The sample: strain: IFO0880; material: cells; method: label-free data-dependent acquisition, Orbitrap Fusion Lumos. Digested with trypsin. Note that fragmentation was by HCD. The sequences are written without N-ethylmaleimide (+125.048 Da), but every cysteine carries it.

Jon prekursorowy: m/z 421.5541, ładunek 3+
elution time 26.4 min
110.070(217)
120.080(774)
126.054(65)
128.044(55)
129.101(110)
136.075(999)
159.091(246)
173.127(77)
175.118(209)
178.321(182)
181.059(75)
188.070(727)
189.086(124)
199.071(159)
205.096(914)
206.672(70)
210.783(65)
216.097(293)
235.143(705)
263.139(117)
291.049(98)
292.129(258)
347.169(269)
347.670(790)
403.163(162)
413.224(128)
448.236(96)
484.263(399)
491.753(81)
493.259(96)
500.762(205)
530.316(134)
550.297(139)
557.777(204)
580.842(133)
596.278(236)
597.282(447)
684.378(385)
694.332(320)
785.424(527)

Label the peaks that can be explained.
immonium Y: 136.08
a2: 235.14
y7: 785.42
y4: 484.26
y6: 684.38
immonium H: 110.07
y1: 175.12
y9²⁺: 500.76
y10²⁺: 550.30
y3: 413.22
b2: 263.14
y8-H2O²⁺: 448.24
y9-H2O²⁺: 491.75

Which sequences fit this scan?
YVSQTSIAHTR - 99%

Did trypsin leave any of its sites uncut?
No.